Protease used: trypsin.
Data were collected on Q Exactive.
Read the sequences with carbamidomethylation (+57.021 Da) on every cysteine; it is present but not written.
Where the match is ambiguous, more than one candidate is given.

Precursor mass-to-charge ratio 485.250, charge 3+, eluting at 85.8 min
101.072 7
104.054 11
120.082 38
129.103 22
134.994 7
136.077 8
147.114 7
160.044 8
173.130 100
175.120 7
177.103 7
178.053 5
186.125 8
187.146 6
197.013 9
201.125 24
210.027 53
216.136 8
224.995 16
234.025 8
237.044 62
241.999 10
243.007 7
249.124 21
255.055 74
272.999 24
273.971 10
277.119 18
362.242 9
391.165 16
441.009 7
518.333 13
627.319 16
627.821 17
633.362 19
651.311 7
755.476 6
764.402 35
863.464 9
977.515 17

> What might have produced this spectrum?
#1 TVFENVMDGVSKK | 0.99

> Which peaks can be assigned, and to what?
{"immonium M": 104.054, "immonium F": 120.082, "y1-18": 129.103, "y1": 147.114, "a2": 173.130, "b2": 201.125, "y3": 362.242, "internal-FEN": 391.165, "y5": 518.333, "y11^2+": 627.319, "y11^2+ isotope": 627.821, "y6": 633.362, "y7": 764.402, "y8": 863.464, "y9": 977.515}

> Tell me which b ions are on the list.
b2.